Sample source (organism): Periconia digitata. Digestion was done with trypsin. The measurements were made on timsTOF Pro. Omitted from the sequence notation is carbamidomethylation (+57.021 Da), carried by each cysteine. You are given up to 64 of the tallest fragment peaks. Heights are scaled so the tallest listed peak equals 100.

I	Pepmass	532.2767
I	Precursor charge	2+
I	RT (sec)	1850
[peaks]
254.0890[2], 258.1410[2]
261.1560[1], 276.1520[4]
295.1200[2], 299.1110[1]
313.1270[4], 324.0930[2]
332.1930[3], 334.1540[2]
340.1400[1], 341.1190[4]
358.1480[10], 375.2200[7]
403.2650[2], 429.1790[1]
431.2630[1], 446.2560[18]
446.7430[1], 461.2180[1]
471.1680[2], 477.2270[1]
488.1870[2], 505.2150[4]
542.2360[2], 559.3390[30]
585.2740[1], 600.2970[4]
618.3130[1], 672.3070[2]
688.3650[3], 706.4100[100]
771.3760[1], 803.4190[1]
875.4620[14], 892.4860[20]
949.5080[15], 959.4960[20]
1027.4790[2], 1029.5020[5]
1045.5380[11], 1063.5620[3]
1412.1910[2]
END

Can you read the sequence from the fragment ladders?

The precursor is at m/z 532.2767, its charge is 2+, and its neutral mass is 1062.539 Da.

We read the y series from the C-terminus, starting from water plus a proton (19.018):
y2 276.1520: +257.1342 = a gap that may be A + W, or E + K, or R + T (this step gives no order)
y3 375.2200: +99.0680 = V
y4 446.2560: +71.0360 = A
y5 559.3390: +113.0830 = L/I
y6 706.4100: +147.0710 = F
y7 892.4860: +186.0760 = W
y8 949.5080: +57.0220 = G
MH+ exceeds the last y ion by 114.04, corresponding to N

b series | from N-terminus | start H+ (1.007):
b? 358.1480: +357.1407 = an unresolved gap
b? 505.2150: +147.0670 = F

These steps get as far as NGWFLAV[gap 257.1342], leaving the gaps open. L is written for L/I.

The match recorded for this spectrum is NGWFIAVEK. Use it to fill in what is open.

Gap 257.1342 -> EK (257.138)
Calculated mass 1062.550 Da; observed 1062.539 Da.

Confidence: 99%
Fragment matches:
y2-H2O+ 258.1410
internal FI 261.1560
y2+ 276.1520
internal FIA 332.1930
internal WF 334.1540
b3-H2O+ 340.1400
b3-NH3+ 341.1190
b3+ 358.1480
y3+ 375.2200
internal FIAV 431.2630
y4+ 446.2560
y7++ 446.7430
b4-NH3+ 488.1870
b4+ 505.2150
y5+ 559.3390
b5-H2O+ 600.2970
b6-NH3+ 672.3070
y6+ 706.4100
b7-NH3+ 771.3760
y7-NH3+ 875.4620
y7+ 892.4860
y8+ 949.5080